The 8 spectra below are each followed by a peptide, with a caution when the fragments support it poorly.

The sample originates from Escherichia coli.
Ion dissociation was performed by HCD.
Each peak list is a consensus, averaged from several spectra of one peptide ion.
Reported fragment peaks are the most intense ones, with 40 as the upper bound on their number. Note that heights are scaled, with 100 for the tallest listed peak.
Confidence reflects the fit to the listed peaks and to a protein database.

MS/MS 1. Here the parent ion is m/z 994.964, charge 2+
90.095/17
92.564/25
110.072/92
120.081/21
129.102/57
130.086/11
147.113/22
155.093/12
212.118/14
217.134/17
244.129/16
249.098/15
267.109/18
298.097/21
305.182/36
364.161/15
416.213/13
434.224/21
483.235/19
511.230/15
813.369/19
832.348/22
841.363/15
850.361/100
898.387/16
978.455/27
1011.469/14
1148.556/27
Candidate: FPEHC(cam)GIGIKPCSEEGTK
Match confidence: very likely
Competing matches: none close
Explained intensity: 88%
Taxon: Escherichia coli
Order not fixed by the main ion series: F1-H4, C5-I7, P11-E14, G16-T17
Assignments:
* 850.361 = y(8)
* 110.072 = immonium H
* 129.102 = y(1)-H2O
* 305.182 = y(3)
* 978.455 = y(9)
* 1148.556 = y(11)
* 147.113 = y(1)
* 832.348 = y(8)-H2O
* 434.224 = y(4)
* 298.097 = internal-HC(cam)
* 120.081 = immonium F
* 813.369 = a(7)
* 483.235 = a(4)
* 267.109 = internal-EH
* 217.134 = a(2)
* 898.387 = b(8)
* 364.161 = internal-PEH
* 841.363 = b(7)
* 511.230 = b(4)
* 249.098 = internal-EH-H2O
* 1011.469 = b(9)
* 416.213 = y(4)-H2O
* 130.086 = y(1)-NH3

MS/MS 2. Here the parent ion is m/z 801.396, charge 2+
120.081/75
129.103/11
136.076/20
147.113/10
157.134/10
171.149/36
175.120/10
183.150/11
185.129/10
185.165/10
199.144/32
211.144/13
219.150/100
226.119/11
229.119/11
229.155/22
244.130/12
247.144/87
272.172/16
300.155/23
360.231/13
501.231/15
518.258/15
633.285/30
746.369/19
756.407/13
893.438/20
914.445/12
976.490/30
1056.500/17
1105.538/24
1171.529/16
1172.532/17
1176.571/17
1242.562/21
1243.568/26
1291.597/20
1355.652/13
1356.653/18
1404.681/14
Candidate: FVIADYFIDQQDK
Match confidence: near certain
Competing matches: none close
Explained intensity: 68%
Order not fixed by the main ion series: F1-V2, Q10-D12
Assignments:
* 219.150 = a(2)
* 247.144 = b(2)
* 120.081 = immonium F
* 633.285 = y(5)
* 1243.568 = y(10) 13C
* 300.155 = internal-IAD
* 1242.562 = y(10)
* 893.438 = y(7)
* 136.076 = immonium Y
* 746.369 = y(6)
* 1356.653 = y(11) 13C
* 1172.532 = y(9) 13C
* 1056.500 = y(8)
* 1171.529 = y(9)
* 501.231 = y(4)-NH3
* 518.258 = y(4)
* 360.231 = b(3)
* 1355.652 = y(11)
* 244.130 = y(2)-H2O
* 229.119 = internal-ID
* 129.103 = y(1)-H2O
* 185.129 = internal-IA
* 147.113 = y(1)
* 157.134 = internal-IA-CO

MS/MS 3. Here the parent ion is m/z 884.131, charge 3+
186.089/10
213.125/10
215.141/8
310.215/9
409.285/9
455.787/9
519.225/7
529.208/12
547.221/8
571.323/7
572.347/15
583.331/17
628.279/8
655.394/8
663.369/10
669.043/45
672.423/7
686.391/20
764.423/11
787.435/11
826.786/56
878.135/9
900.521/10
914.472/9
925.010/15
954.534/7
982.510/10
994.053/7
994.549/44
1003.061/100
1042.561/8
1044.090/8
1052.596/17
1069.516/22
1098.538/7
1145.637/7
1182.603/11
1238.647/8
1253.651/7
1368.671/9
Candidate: GDTSWVPPEMIERIEVLRGPAAAR
Match confidence: very likely
Competing matches: none close
Explained intensity: 50%
Taxon: Escherichia coli
Order not fixed by the main ion series: G1-D2, T3-S4, P8-E15, V16-A23
Assignments:
* 1003.061 = y(18)^2+
* 826.786 = y(22)^3+
* 994.549 = y(18)-NH3^2+
* 1052.596 = y(19)^2+
* 529.208 = b(5)-H2O
* 878.135 = precursor-H2O^3+
* 455.787 = y(9)^2+
* 628.279 = b(6)-H2O
* 1044.090 = y(19)-NH3^2+
* 1238.647 = b(23)^2+
* 547.221 = b(5)
* 1145.637 = y(20)^2+
* 519.225 = a(5)
* 994.053 = y(18)-H2O^2+
* 954.534 = y(17)^2+

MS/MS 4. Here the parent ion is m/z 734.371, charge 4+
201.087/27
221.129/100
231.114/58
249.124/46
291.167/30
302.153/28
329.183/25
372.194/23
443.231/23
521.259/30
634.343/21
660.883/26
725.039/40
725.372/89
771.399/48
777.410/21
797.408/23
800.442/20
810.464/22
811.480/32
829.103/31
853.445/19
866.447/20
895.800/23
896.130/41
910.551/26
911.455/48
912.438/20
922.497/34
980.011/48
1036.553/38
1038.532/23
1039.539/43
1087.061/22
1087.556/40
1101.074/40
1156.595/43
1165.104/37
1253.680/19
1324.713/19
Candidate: FTAEGVQ(deam)EIDYKDIATLKNYITESGK
Match confidence: near certain
Competing matches: none close
Explained intensity: 54%
Taxon: Escherichia coli
Order not fixed by the main ion series: F1-T2, A3-Q7, Y11-I14, T16-L17, T22-E23, S24-K26
Assignments:
* 221.129 = a(2)
* 231.114 = b(2)-H2O
* 911.455 = y(8)
* 980.011 = y(17)^2+
* 249.124 = b(2)
* 1039.539 = y(9)
* 1156.595 = y(20)-H2O^2+
* 896.130 = y(24)^3+
* 1101.074 = y(19)^2+
* 1036.553 = y(18)^2+
* 922.497 = y(16)^2+
* 521.259 = y(5)
* 291.167 = y(3)
* 302.153 = b(3)-H2O
* 201.087 = internal-AE
* 797.408 = y(7)
* 634.343 = y(6)
* 1324.713 = y(12)
* 1253.680 = y(11)

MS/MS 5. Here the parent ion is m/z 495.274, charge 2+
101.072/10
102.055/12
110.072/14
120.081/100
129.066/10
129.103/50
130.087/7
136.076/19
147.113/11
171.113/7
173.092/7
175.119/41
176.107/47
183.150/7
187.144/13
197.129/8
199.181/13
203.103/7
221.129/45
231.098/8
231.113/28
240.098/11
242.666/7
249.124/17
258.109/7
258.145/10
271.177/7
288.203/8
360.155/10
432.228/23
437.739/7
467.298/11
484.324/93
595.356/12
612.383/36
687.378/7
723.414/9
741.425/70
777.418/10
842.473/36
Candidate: FTEQPVIR
Match confidence: near certain
Competing matches: none close
Explained intensity: 69%
Order not fixed by the main ion series: P5-V6
Assignments:
* 120.081 = immonium F
* 484.324 = y(4)
* 741.425 = y(6)
* 221.129 = a(2)
* 175.119 = y(1)
* 842.473 = y(7)
* 612.383 = y(5)
* 231.113 = b(2)-H2O
* 249.124 = b(2)
* 102.055 = immonium E
* 595.356 = y(5)-NH3
* 467.298 = y(4)-NH3
* 240.098 = internal-EQ-H2O
* 101.072 = immonium Q
* 360.155 = b(3)-H2O
* 723.414 = y(6)-H2O
* 288.203 = y(2)
* 197.129 = internal-PV
* 231.098 = internal-TE
* 242.666 = y(4)^2+
* 258.109 = internal-EQ
* 271.177 = y(2)-NH3
* 203.103 = internal-TE-CO

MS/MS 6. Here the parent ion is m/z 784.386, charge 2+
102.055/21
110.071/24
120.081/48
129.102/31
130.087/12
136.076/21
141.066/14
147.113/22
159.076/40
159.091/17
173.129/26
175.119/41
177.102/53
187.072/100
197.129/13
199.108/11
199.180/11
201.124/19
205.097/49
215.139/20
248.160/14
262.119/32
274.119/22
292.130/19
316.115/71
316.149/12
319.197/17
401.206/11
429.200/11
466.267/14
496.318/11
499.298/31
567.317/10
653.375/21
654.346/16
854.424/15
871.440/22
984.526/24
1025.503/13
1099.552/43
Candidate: GEEILAN(deam)WSTFATK
Match confidence: near certain
Competing matches: none close
Explained intensity: 45%
Taxon: Escherichia coli
Order not fixed by the main ion series: G1-E2, L5-W8
Assignments:
* 187.072 = b(2)
* 316.115 = b(3)
* 120.081 = immonium F
* 159.076 = a(2)
* 129.102 = y(1)-H2O
* 147.113 = y(1)
* 102.055 = immonium E
* 319.197 = y(3)
* 159.091 = immonium W
* 654.346 = y(6)
* 248.160 = y(2)
* 466.267 = y(4)
* 130.087 = y(1)-NH3
* 429.200 = b(4)
* 401.206 = a(4)
* 567.317 = y(5)

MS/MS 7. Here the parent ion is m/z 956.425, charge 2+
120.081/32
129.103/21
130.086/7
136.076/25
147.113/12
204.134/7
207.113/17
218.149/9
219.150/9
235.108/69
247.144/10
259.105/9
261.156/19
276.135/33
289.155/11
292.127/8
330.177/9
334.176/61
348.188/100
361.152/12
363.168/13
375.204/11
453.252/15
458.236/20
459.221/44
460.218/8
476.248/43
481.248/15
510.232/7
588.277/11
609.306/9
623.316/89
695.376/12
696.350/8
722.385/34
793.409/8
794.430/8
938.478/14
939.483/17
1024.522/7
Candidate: FSGN(deam)YGNM(ox)TEVSYQVAK
Match confidence: toss-up
Competing matches: FSGNYGN(deam)M(ox)TEVSYQVAK, long shot
Taxon: Escherichia coli
Assignments, taking the likeliest candidate:
* 235.108 = b(2)
* 120.081 = immonium F
* 136.076 = immonium Y
* 129.103 = y(1)-H2O
* 207.113 = a(2)
* 453.252 = y(8)-H2O^2+
* 147.113 = y(1)
* 695.376 = y(6)
* 218.149 = y(2)
* 794.430 = y(7)
* 292.127 = b(3)
* 130.086 = y(1)-NH3
* 1024.522 = y(9)

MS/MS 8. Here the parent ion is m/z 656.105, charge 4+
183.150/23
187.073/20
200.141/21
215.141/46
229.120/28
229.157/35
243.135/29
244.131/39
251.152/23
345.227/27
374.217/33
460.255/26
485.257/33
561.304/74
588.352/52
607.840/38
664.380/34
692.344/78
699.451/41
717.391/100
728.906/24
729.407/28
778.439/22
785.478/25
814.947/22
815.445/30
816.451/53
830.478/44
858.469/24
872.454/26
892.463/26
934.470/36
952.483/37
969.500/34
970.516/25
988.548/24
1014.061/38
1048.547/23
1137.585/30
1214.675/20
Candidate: ETPAPVPTLSPLRAEAVSIMTDAVR
Match confidence: very likely
Competing matches: none close
Explained intensity: 19%
Taxon: Escherichia coli
Order not fixed by the main ion series: E1-V6, P7-L9, P11-V17, S18-M20, A23-R25
Assignments:
* 561.304 = y(5)
* 1014.061 = y(19)^2+
* 815.445 = y(15)^2+ 13C
* 345.227 = y(3)
* 460.255 = y(4)
* 892.463 = y(8)
* 858.469 = y(16)^2+
* 814.947 = y(15)^2+